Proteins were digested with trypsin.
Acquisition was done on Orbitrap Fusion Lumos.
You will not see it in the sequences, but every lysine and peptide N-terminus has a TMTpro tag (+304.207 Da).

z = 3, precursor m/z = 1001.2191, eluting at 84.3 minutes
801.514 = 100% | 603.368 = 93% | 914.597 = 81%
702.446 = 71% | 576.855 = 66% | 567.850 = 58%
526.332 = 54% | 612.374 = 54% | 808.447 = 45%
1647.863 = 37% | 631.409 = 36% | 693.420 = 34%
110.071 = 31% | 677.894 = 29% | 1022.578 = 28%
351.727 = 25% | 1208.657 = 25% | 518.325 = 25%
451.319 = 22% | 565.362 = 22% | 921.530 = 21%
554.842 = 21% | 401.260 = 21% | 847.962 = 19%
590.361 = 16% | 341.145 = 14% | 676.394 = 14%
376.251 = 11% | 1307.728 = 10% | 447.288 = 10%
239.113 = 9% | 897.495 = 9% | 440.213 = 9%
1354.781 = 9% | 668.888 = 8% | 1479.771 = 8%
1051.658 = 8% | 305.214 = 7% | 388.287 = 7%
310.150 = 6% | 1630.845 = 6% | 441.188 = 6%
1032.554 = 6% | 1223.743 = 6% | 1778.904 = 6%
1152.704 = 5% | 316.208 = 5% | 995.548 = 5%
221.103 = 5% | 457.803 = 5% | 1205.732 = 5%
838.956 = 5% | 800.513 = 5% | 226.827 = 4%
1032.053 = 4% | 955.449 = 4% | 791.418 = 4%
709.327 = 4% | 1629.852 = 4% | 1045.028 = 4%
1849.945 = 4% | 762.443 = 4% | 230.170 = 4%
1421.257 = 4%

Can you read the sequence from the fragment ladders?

The uncharged mass of the precursor at m/z 1001.2191 (3+) is 3000.635 Da.

Take water plus a proton (19.018) as the start and read the y series from the C-terminus:
y1 451.319: +432.301 = K(+304.21)
y2 565.362: +114.043 = N
y3 693.420: +128.058 = Q
y4 808.447: +115.027 = D
y5 921.530: +113.083 = L/I
y6 1022.578: +101.048 = T
y7 1208.657: +186.079 = W
y8 1307.728: +99.071 = V
y10 1479.771: +172.043 = a gap that could be D + G
y12 1647.863: +168.092 = a gap that could be A + P
y13 1778.904: +131.041 = M
y14 1849.945: +71.041 = A
Subtract the last y ion from the whole peptide (MH+): 1151.70 = residues left unassigned

With a proton (1.007) as the starting point, the b ladder from the N-terminus reads:
b1 376.251: +375.244 = A with the terminal +304.21
b2 447.288: +71.037 = A
b3 518.325: +71.037 = A
b4 631.409: +113.084 = L/I
b5 702.446: +71.037 = A
b6 801.514: +99.068 = V
b7 914.597: +113.083 = L/I
b8 1051.658: +137.061 = H
b9 1152.704: +101.046 = T
b10 1223.743: +71.039 = A
b11 1354.781: +131.038 = M

Result: AAALAVLHTAM(168.092 Da)(172.043 Da)VWTLDQNK, incomplete where a mass is shown. Any L could be I.

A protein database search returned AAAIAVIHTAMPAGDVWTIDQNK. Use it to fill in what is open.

The gap of 168.092 is PA, calculated 168.090.
The gap of 172.043 is GD, calculated 172.048.
Total: 3000.635 Da calculated, 3000.635 Da from the precursor.

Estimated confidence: almost certain
Labelled peaks: y1 (451.319), y2 (565.362), y3 (693.420), y4 (808.447), y5 (921.530), y6 (1022.578), y7 (1208.657), y8 (1307.728), y10 (1479.771), y12 (1647.863), y13 (1778.904), y14 (1849.945), b1 (376.251), b2 (447.288), b3 (518.325), b4 (631.409), b5 (702.446), b6 (801.514), b7 (914.597), b8 (1051.658), b8^2 (526.332), b9 (1152.704), b9^2 (576.855), b10 (1223.743), b10^2 (612.374), b11 (1354.781), b11^2 (677.894), b15^2 (847.962), b16^2 (897.495), y3-NH3 (676.394), y4-NH3 (791.418), y12-H2O (1629.852), y12-NH3 (1630.845), b9-H2O^2 (567.850), b10-H2O (1205.732), b10-H2O^2 (603.368), b11-H2O^2 (668.888), b15-H2O^2 (838.956), b18-H2O^2 (1032.053), precursor-NH3^3 (995.548), internal HT-H2O (221.103), internal HT (239.113), internal HTA (310.150), internal PAGD (341.145), internal PAGDV (440.213), internal HTAM (441.188), imm(H) (110.071), cleaved tag (305.214), b18-H2O^2+i (1032.554)